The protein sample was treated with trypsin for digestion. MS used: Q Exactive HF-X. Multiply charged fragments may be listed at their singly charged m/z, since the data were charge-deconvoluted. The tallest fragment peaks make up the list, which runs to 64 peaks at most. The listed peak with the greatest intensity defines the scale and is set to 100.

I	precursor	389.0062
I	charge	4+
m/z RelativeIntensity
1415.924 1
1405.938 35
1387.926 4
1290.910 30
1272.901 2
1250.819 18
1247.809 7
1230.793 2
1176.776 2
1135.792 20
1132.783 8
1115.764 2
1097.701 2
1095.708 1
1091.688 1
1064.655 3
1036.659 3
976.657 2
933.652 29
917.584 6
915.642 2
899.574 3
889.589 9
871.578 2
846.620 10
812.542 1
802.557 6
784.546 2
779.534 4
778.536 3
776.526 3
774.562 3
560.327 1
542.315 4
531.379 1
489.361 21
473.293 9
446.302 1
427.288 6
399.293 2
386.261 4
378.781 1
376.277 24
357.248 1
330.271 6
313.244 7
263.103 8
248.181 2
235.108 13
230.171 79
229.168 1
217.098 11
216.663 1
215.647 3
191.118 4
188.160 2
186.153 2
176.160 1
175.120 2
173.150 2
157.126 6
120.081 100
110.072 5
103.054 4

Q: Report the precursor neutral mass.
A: 1551.996 Da; that is (m/z − 1.00728) times 4.

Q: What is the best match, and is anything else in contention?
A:
  FDK(+229.16)SK(+229.16)LK(+229.16): 99%

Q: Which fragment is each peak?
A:
- y1 +K(+229.16), 376.28
- y2 +L, 489.36
- y3 +K(+229.16), 846.62
- y4 +S, 933.65
- y5 +K(+229.16), 1290.91
- y6 +D, 1405.94
- b2 +FD, 263.10
- b5 +K(+229.16)SK(+229.16), 1064.66
- y4-H2O, 915.64
- y5-H2O, 1272.90
- y6-H2O, 1387.93
- a2, 235.11
- a5, 1036.66
- internal DK(+229.16), 473.29
- internal DK(+229.16)S-H2O, 542.32
- internal DK(+229.16)S, 560.33
- internal K(+229.16)SK(+229.16)-H2O, 784.55
- internal K(+229.16)SK(+229.16), 802.56
- internal DK(+229.16)SK(+229.16), 917.58
- F immonium, 120.08
- whole tag, 230.17

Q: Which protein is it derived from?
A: Thymosin beta-4, Y-chromosomal (TMSB4Y, O14604), residues 13 to 19; number of other genes with the same peptide: 1.

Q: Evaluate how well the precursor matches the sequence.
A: Calc. m/z 389.0062, error 0.0 ppm.